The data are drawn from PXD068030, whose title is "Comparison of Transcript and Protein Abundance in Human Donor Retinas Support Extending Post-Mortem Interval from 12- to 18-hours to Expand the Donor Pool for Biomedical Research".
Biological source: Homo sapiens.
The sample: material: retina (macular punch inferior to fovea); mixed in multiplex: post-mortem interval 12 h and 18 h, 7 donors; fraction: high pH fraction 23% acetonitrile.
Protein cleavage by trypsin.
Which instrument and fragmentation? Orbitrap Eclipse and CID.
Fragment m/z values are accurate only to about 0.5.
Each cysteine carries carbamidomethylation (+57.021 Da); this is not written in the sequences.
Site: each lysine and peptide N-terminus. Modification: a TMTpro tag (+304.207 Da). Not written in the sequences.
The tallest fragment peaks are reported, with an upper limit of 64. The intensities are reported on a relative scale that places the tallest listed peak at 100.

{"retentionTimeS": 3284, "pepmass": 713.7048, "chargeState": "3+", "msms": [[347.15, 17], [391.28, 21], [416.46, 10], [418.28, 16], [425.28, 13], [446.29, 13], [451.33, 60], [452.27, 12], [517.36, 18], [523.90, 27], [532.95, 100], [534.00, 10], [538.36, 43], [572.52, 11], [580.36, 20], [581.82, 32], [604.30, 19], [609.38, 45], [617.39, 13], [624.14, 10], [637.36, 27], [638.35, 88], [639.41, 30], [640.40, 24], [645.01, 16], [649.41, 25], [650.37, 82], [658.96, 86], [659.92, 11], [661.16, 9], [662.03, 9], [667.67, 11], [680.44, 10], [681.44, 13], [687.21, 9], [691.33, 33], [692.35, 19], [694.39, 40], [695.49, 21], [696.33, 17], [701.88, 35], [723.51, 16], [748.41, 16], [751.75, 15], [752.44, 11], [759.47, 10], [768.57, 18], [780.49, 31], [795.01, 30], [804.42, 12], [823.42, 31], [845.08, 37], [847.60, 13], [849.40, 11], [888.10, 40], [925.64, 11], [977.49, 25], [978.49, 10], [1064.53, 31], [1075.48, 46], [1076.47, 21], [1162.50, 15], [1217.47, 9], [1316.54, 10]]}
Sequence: IVYCTM(+15.99)EVEGGEK
Certainty: 0.99
Not ruled out: none found
Calculated mass: 2138.0885 Da
Matched intensity: 37%
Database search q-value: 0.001
Protein match: Calcium-dependent secretion activator 1 (CADPS, Q9ULU8)
Protein positions: 418-430
Species: Homo sapiens
Measured neutral mass: 2138.093 Da
Peak annotations: 418.28 is b1, 451.33 is y1, 452.27 is y1 M+1, 517.36 is b2, 580.36 is y2, 609.38 is b7^2+, 637.36 is y3, 650.37 is y9^2+, 658.96 is b8^2+, 680.44 is b3, 694.39 is y4, 695.49 is y4 M+1, 723.51 is b9^2+, 751.75 is b10^2+, 780.49 is b11^2+, 823.42 is y5, 845.08 is b12^2+, 1217.47 is b7, 1316.54 is b8